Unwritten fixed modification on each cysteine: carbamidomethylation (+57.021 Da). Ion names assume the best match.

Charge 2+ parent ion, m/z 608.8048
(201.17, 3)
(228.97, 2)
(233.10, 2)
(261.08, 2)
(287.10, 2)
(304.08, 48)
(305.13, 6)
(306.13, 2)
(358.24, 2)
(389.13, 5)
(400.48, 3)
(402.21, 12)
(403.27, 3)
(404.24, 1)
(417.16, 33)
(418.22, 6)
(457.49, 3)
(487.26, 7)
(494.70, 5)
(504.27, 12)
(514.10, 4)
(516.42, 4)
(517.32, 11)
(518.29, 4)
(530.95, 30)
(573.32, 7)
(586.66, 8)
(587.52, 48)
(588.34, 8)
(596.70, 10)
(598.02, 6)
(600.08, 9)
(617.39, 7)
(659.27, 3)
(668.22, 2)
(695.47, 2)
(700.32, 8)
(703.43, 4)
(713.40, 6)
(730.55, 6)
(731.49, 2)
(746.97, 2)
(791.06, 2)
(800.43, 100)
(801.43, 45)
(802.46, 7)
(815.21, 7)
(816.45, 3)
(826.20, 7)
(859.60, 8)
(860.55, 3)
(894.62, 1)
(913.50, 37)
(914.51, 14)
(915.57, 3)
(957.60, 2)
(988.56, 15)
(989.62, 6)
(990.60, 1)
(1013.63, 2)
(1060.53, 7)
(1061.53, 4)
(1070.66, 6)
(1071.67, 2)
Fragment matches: 305.13 y3 +TGK | 402.21 y4 +P | 517.32 y5 +D | 703.43 y6 +W | 800.43 y7 +P | 913.50 y8 +L | 1060.53 y9 +M[Oxidation] | 530.95 y9^2 | 304.08 b2 +[Carbamyl]-IM[Oxidation] | 417.16 b3 +L | 700.32 b5 +PW | 815.21 b6 +D | 389.13 a3 | 600.08 parent-18^2 | 403.27 y4+i | 418.22 b3+i | 518.29 y5+i | 801.43 y7+i | 914.51 y8+i | 1061.53 y9+i
Match: [Carbamyl]-IM[Oxidation]LPWDPTGK
ID confidence: strong
Formula: C55H85N13O16S
Calculated mass: 1215.5958 Da
Precursor error: -0.6 ppm
Share of listed intensity explained: 62%
Bonds covered: 7 of 9
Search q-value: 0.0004
Protein: Small ribosomal subunit protein uS3 (RPS3, P23396)
Taxon: Homo sapiens
Neutral mass: 1215.595 Da

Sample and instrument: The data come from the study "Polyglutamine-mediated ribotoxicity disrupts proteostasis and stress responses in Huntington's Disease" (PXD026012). The study covers Homo sapiens and Mus musculus. Recorded for this sample: method: CID, ion trap MS/MS peak list (MaxQuant). Digestion enzyme: trypsin. Fragment tolerance: 0.5 m/z.